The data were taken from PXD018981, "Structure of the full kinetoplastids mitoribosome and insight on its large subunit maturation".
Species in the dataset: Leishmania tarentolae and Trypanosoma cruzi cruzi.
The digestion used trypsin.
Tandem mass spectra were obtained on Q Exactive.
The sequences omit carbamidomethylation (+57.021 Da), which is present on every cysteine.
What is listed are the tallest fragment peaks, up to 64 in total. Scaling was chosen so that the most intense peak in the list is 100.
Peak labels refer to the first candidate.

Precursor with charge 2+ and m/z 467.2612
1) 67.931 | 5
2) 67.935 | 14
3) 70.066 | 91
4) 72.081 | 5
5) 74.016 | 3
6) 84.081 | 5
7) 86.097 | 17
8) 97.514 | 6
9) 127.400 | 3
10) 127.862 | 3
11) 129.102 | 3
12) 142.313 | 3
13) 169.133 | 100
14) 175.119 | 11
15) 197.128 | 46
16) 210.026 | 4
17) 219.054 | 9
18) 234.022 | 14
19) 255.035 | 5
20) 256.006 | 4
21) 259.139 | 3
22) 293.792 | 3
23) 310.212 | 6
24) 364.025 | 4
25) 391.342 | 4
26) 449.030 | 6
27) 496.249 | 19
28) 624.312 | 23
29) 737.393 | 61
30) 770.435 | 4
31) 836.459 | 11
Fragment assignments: 175.119 (y1 +R), 496.249 (y4 +GYT), 624.312 (y5 +Q), 737.393 (y6 +L), 836.459 (y7 +V), 197.128 (b2 +PV), 310.212 (b3 +L), 259.139 (y2-NH3), 169.133 (a2), 70.066 (P immonium), 72.081 (V immonium), 86.097 (L/I immonium)
Candidate sequences: {"PVLQGYTR": "firm, 99%"}
PTMs: none | Monoisotopic mass: 932.5080 Da | Mass error: -0.1 ppm | Matched intensity: 79% | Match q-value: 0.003 | Cleavage: one end was not made by the enzyme | Order taken from the database: G5-T7